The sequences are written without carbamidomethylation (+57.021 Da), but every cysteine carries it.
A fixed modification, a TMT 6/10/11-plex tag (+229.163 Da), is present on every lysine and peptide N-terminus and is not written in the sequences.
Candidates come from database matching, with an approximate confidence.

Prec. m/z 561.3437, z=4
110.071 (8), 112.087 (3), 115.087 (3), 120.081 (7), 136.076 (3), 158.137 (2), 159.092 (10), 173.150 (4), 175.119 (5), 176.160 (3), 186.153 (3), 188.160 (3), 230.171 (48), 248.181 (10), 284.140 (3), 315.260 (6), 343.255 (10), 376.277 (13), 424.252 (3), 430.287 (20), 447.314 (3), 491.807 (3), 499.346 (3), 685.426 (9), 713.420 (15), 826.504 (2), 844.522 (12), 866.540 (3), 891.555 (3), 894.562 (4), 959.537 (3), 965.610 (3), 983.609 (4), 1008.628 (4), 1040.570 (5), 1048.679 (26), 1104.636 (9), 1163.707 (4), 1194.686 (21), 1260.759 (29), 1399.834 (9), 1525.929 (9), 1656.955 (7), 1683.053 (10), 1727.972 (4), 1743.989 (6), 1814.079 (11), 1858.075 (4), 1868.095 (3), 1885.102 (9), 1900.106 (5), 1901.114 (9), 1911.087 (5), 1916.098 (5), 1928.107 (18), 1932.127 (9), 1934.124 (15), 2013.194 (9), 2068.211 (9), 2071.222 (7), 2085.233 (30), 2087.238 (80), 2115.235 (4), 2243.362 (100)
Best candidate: LSPWIRPDSKVEK, probability 0.99
Modifications: only the fixed ones; Chemical formula: C95[13C]12H175N22[15N]3O26; Calculated mass: 2241.3454 Da; Mass error: +0.1 ppm; Bond coverage: 8 of 12; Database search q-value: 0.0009; Source protein: Protein arginine N-methyltransferase 5 (PRMT5, O14744); Location: 86-98; Organism: Homo sapiens; Precursor neutral mass: 2241.346 Da; Order taken from the database: P3-W4, S9-E12
Peak annotations: 112.087 is immonium R-17; 159.092 is immonium W; 230.171 is intact tag; 315.260 is a1; 343.255 is b1; 376.277 is y1; 430.287 is b2; 491.807 is b6^2+; 499.346 is a3; 685.426 is a4; 713.420 is b4; 826.504 is b5; 1048.679 is y5; 1163.707 is y6; 1194.686 is b8; 1260.759 is y7; 1399.834 is y8-17; 1900.106 is y12; 1901.114 is y12 iso1

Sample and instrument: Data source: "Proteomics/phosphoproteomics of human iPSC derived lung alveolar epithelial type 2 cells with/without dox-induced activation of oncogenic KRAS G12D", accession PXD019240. The sample is from Homo sapiens. Experimental condition: strain: iPSC line with NKX2-1 GFP and SFTPC tdTomato reporters; material: iPSC-derived alveolar epithelial type 2 cells; genotype: doxycycline-inducible KRAS G12D in AAVS1; extract: whole proteome; tmt mix: doxycycline vs vehicle. Protease: trypsin. Spectrometer: Q Exactive HF-X. Processing: isotope clusters collapsed and converted to charge 1; other peaks left as measured.